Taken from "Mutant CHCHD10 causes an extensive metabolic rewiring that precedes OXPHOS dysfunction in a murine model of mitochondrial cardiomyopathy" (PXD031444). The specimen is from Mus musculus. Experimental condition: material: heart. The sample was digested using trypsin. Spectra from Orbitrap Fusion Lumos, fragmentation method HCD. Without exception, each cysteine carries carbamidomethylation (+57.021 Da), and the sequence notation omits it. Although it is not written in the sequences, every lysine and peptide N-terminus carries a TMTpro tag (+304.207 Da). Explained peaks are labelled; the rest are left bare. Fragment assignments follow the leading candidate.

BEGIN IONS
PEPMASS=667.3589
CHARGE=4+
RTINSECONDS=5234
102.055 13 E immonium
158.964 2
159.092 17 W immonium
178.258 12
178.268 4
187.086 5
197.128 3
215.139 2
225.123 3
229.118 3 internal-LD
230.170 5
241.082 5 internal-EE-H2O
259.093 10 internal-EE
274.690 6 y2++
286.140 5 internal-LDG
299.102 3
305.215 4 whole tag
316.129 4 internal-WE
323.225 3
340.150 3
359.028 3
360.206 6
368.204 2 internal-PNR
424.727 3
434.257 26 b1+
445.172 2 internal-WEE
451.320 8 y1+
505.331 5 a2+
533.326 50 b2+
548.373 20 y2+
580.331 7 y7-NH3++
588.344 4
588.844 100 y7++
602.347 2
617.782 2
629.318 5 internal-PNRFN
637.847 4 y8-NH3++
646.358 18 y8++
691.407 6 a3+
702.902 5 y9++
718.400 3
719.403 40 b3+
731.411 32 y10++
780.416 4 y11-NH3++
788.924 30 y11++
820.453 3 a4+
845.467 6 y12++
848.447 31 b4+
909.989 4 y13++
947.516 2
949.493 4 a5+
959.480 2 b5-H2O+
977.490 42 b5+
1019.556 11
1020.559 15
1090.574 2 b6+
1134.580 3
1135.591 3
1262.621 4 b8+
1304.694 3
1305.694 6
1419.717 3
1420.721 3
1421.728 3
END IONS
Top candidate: EVWEELDGLDPNRFNPK - 99%
Modified residues: only the fixed ones; Chemical formula: C108[13C]14H186N26[15N]4O36; Calculated mass: 2665.3997 Da; Source protein: Nucleobindin-1 (Nucb1, Q02819); Location: 229-245; Species: Mus musculus; Neutral mass: 2665.406 Da; Order taken from the database: P11-N15